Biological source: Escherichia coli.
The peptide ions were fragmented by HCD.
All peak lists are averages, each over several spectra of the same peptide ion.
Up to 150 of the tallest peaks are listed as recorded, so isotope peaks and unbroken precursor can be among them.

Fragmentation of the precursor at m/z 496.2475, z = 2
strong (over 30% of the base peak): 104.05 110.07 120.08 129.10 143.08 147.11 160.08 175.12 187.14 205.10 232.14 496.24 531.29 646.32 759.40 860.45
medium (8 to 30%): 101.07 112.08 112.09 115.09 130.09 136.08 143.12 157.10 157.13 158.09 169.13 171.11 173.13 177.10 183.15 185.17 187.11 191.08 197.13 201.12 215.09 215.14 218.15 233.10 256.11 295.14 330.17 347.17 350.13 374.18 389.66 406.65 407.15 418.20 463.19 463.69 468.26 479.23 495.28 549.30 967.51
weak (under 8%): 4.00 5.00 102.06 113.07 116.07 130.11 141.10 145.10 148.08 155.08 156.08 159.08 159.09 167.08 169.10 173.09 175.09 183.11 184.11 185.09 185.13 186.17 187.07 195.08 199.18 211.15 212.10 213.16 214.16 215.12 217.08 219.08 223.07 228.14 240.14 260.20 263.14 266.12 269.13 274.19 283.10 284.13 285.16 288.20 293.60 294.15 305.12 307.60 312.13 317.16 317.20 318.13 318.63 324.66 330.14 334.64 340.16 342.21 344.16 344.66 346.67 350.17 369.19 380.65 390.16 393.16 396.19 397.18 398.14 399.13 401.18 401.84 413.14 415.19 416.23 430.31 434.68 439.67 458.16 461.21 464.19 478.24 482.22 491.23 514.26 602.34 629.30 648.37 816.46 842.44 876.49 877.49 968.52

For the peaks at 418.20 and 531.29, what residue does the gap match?
The spacing of 113.09 matches leucine or isoleucine (L/I), whose residue mass is 113.08.

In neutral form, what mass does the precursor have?
Result 990.480 Da; calc: (m/z − 1.00728) × 2.

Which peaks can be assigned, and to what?
232.14 -> y2; 646.32 -> y6; 531.29 -> y5; 175.12 -> y1; 205.10 -> a2; 759.40 -> y7; 104.05 -> Imm-M; 860.45 -> y8; 496.24 -> p++; 418.20 -> y4; 215.09 -> b2-H2O; 233.10 -> b2; 158.09 -> y1-NH3; 347.17 -> y3; 112.09 -> Imm-R-NH3; 330.17 -> internal-TLD; 330.14 -> y3-NH3; 159.09 -> y1-NH3 isotope; 215.12 -> y2-NH3; 461.21 -> b4; 629.30 -> y6-NH3; 342.21 -> internal-LDL; 401.18 -> y4-NH3; 842.44 -> y8-H2O; 514.26 -> y5-NH3

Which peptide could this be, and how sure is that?
MTLDLADGR (99%)